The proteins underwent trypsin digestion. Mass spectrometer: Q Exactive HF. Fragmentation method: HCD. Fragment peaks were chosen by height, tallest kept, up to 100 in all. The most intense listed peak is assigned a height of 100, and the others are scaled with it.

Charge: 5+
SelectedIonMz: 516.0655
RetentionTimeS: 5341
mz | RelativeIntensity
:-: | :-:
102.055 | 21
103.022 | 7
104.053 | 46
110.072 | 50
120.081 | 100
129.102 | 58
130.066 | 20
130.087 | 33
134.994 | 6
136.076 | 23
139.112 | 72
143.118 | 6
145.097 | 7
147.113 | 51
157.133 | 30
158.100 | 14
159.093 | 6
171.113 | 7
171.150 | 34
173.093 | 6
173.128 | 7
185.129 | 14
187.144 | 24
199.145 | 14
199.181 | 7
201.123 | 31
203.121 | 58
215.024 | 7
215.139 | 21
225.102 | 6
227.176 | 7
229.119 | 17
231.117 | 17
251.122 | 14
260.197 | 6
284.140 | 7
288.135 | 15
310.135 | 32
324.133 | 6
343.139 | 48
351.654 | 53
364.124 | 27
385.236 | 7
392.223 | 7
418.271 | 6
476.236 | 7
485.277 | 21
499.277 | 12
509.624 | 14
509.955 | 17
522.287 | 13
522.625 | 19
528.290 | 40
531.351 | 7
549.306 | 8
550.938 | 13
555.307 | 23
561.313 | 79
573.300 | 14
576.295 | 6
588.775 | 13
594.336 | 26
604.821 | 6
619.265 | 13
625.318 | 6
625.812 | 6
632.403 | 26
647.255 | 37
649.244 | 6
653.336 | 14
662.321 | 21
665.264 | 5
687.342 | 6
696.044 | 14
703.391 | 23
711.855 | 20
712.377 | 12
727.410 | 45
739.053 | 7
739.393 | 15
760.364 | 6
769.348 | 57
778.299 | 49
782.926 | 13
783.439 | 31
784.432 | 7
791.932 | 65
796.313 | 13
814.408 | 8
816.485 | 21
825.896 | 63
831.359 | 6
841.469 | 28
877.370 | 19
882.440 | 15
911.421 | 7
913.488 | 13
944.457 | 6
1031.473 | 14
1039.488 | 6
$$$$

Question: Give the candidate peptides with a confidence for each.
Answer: EDHPWMVVEGIRQTEHTLTGLK (very high)

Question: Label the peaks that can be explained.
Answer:
561.31 → y15+++
791.93 → y14++
129.10 → y1-H2O
147.11 → y1
110.07 → immonium H
778.30 → b6-H2O
104.05 → immonium M
727.41 → y13++
528.29 → y14+++
647.26 → b5-H2O
130.09 → y1-NH3
201.12 → y4-NH3++
841.47 → y15++
364.12 → b3-H2O
632.40 → y6
594.34 → y16+++
555.31 → y10-H2O++
102.06 → a1
485.28 → y13+++
877.37 → b7-H2O
782.93 → y14-H2O++
796.31 → b6
531.35 → y5
385.24 → y7++
324.13 → b5-H2O++
159.09 → immonium W
260.20 → y2
418.27 → y4
665.26 → b5

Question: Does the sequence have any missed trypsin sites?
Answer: The number of missed sites is 1: after R12.

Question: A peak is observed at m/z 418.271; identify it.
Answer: m/z 418.271, ion y4, the last 4 residues (TGLK), charge 1+.